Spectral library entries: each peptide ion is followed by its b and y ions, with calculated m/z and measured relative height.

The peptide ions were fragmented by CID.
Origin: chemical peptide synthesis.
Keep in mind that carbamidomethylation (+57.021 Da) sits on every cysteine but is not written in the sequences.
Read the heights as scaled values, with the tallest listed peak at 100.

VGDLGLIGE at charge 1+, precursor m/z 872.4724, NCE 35
    (385.208 3) <b4>
    (431.250 2) <y4>
    (442.230 3) <b5>
    (488.271 3) <y5>
    (555.314 41) <b6>
    (601.356 4) <y6>
    (668.398 100) <b7>
    (716.383 2) <y7>
    (725.419 22) <b8>

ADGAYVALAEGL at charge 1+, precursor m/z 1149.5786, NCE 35
    (502.287 3) <y5>
    (573.324 9) <y6>
    (577.262 6) <b6>
    (648.299 12) <b7>
    (672.393 6) <y7>
    (761.383 42) <b8>
    (832.420 46) <b9>
    (835.456 4) <y8>
    (906.493 1) <y9>
    (961.463 100) <b10>
    (963.515 3) <y10>
    (1018.484 51) <b11>

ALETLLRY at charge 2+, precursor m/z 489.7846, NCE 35
    (182.081 41) <y1>
    (185.128 27) <b2>
    (314.171 11) <b3>
    (338.182 32) <y2>
    (397.724 15) <y6^2>
    (399.248 48) <b7^2>
    (415.219 10) <b4>
    (451.266 88) <y3>
    (454.266 2) <y7^2>
    (528.303 46) <b5>
    (564.350 18) <y4>
    (641.387 15) <b6>
    (665.398 39) <y5>
    (794.441 55) <y6>
    (797.488 100) <b7>

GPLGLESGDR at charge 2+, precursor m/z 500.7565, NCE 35
    (155.081 10) <b2>
    (175.119 4) <y1>
    (268.166 15) <b3>
    (290.146 2) <y2>
    (325.187 9) <b4>
    (347.167 13) <y3>
    (423.719 10) <y8^2>
    (434.199 44) <y4>
    (438.271 37) <b5>
    (472.246 11) <y9^2>
    (563.242 76) <y5>
    (567.314 18) <b6>
    (654.346 5) <b7>
    (676.326 30) <y6>
    (733.348 100) <y7>
    (826.394 5) <b9>
    (846.432 24) <y8>

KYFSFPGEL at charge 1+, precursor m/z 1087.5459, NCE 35
    (415.219 22) <y4>
    (439.234 7) <b3>
    (526.266 5) <b4>
    (562.287 11) <y5>
    (649.319 1) <y6>
    (673.334 100) <b5>
    (770.387 5) <b6>
    (796.388 3) <y7>
    (827.409 5) <b7>
    (956.451 52) <b8>
    (959.451 4) <y8>

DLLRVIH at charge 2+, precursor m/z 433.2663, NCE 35
    (156.077 55) <y1>
    (229.118 8) <b2>
    (269.161 6) <y2>
    (319.211 11) <y5^2>
    (342.202 3) <b3>
    (368.229 5) <y3>
    (375.753 61) <y6^2>
    (498.303 7) <b4>
    (524.330 12) <y4>
    (597.372 14) <b5>
    (637.414 27) <y5>
    (710.456 100) <b6>

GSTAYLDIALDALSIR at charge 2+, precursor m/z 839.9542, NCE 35
    (288.203 9) <y2>
    (317.146 3) <b4>
    (375.235 83) <y3>
    (480.209 6) <b5>
    (488.319 34) <y4>
    (559.356 36) <y5>
    (593.293 10) <b6>
    (674.383 100) <y6>
    (681.885 1) <y12^2>
    (708.320 11) <b7>
    (767.927 1) <y14^2>
    (787.467 90) <y7>
    (811.443 3) <y15^2>
    (821.404 58) <b8>
    (858.504 99) <y8>
    (892.441 37) <b9>
    (971.588 27) <y9>
    (1005.525 44) <b10>
    (1086.615 63) <y10>
    (1120.552 20) <b11>
    (1191.589 24) <b12>
    (1199.699 35) <y11>
    (1304.673 59) <b13>
    (1362.763 15) <y12>
    (1391.705 11) <b14>
    (1504.789 9) <b15>

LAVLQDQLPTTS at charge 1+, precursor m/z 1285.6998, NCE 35
    (405.198 1) <y4>
    (518.282 2) <y5>
    (525.340 4) <b5>
    (640.366 17) <b6>
    (646.341 1) <y6>
    (761.368 2) <y7>
    (768.425 18) <b7>
    (881.509 100) <b8>
    (889.426 4) <y8>
    (978.562 3) <b9>
    (1002.510 5) <y9>
    (1079.609 6) <b10>
    (1101.579 3) <y10>
    (1180.657 58) <b11>

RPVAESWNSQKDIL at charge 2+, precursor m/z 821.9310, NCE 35
    (254.161 2) <b2>
    (353.230 2) <b3>
    (424.267 2) <b4>
    (470.735 2) <b8^2>
    (488.308 4) <y4>
    (514.251 2) <b9^2>
    (553.309 9) <b5>
    (578.281 2) <b10^2>
    (616.366 1) <y5>
    (640.341 5) <b6>
    (642.328 6) <b11^2>
    (699.842 78) <b12^2>
    (703.398 3) <y6>
    (743.880 2) <y13^2>
    (756.384 100) <b13^2>
    (826.421 5) <b7>
    (940.464 16) <b8>
    (1027.496 8) <b9>
    (1090.553 3) <y9>
    (1155.554 27) <b10>
    (1283.649 4) <b11>
    (1389.701 2) <y12>

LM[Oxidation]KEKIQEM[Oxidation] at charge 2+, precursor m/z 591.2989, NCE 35
    (261.127 28) <b2>
    (295.096 17) <y2>
    (389.222 11) <b3>
    (423.154 17) <y3>
    (461.239 28) <y7^2>
    (508.776 50) <b8^2>
    (518.264 28) <b4>
    (534.757 50) <y8^2>
    (536.238 17) <y4>
    (646.359 17) <b5>
    (664.333 33) <y5>
    (759.443 28) <b6>
    (793.376 44) <y6>
    (887.502 33) <b7>
    (921.471 100) <y7>
    (1016.544 28) <b8>

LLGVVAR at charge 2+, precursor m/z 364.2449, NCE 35
    (227.175 43) <b2>
    (246.156 2) <y2>
    (284.197 2) <b3>
    (345.224 15) <y3>
    (383.265 9) <b4>
    (444.293 2) <y4>
    (482.334 1) <b5>
    (501.314 100) <y5>
    (614.398 3) <y6>

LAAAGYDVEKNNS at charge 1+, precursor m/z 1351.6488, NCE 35
    (462.231 18) <y4>
    (547.287 3) <b6>
    (591.273 23) <y5>
    (662.314 14) <b7>
    (690.342 29) <y6>
    (761.383 19) <b8>
    (805.369 19) <y7>
    (890.425 39) <b9>
    (968.432 9) <y8>
    (1018.520 28) <b10>
    (1025.453 36) <y9>
    (1096.491 44) <y10>
    (1132.563 65) <b11>
    (1167.528 46) <y11>
    (1238.565 7) <y12>
    (1246.606 100) <b12>

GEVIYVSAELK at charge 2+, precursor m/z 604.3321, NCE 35
    (187.071 6) <b2>
    (260.197 4) <y2>
    (286.140 29) <b3>
    (389.239 8) <y3>
    (399.224 23) <b4>
    (460.277 23) <y4>
    (461.766 6) <y8^2>
    (511.300 17) <y9^2>
    (547.309 38) <y5>
    (562.287 27) <b5>
    (646.377 40) <y6>
    (661.356 25) <b6>
    (748.388 17) <b7>
    (809.440 100) <y7>
    (819.425 25) <b8>
    (922.524 46) <y8>
    (948.467 6) <b9>
    (1021.593 12) <y9>
    (1061.551 10) <b10>